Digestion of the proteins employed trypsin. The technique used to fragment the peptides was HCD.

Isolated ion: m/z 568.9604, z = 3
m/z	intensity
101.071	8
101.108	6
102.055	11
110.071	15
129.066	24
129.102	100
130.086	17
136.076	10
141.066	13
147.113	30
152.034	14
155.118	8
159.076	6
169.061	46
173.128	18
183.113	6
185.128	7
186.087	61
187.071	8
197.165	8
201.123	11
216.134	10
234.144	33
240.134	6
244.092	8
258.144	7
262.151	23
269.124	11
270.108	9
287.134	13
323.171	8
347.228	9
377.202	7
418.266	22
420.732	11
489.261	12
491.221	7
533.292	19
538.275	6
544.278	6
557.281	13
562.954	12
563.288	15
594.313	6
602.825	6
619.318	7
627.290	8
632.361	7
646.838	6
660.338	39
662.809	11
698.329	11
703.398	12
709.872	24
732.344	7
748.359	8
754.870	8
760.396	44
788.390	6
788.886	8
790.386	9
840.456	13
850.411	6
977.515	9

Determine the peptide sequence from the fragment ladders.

The precursor ion at m/z 568.9604 carries charge 3+, so its neutral mass is 1703.859 Da.

Here is the y series, read from the C-terminus and starting from water plus a proton (19.018):
y1 147.113: +128.095 = K
y2 234.144: +87.031 = S
y3 347.228: +113.084 = L/I
y4 418.266: +71.038 = A
y5 533.292: +115.026 = tentatively D
y6 632.361: +99.069 = V
y7 703.398: +71.037 = A
y8 840.456: +137.058 = H
y9 977.515: +137.059 = H
How far from the last y ion to MH+? 727.35 = an unresolved gap

b ions, from the N-terminus, starting at a proton (1.007):
b2 186.087: +185.080 = possibly A + N, or G + Q (order not shown)
b3 287.134: +101.047 = T

Given the precursor mass, the b ion at 287.134 and the y ion at 977.515 break bonds that are 441.22 apart: an unresolved gap

The steps fix <185.080>T<441.22>HHAV<115.026>ALSK, where a mass stands for residues that they leave open. L is written for L/I.

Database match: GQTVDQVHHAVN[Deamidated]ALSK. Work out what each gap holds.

185.080 Da is GQ, whose residues add up to 185.080.
441.22 Da is VDQV, whose residues add up to 441.222.
115.026 Da is N[Deamidated], whose residues add up to 115.027.
Calculated mass 1703.859 Da; observed 1703.859 Da.

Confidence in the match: confident
What each peak is:
101.07 → Imm-Q
101.11 → Imm-K
110.07 → Imm-H
129.10 → y(1)-18
130.09 → y(1)-17
147.11 → y(1)
159.08 → int N[Deamidated]A-28
169.06 → b(2)-17
185.13 → int AL
186.09 → b(2)
187.07 → int N[Deamidated]A
201.12 → y(4)-17^2+
216.13 → y(2)-18
234.14 → y(2)
244.09 → int DQ
258.14 → y(5)-18^2+
269.12 → b(3)-18
270.11 → b(3)-17
287.13 → b(3)
347.23 → y(3)
418.27 → y(4)
420.73 → y(8)^2+
489.26 → y(9)^2+
533.29 → y(5)
562.95 → precursor-18^3+
563.29 → precursor-17^3+
594.31 → y(11)-17^2+
602.83 → y(11)^2+
632.36 → y(6)
660.34 → y(12)^2+
703.40 → y(7)
709.87 → y(13)^2+
760.40 → y(14)^2+
840.46 → y(8)
977.52 → y(9)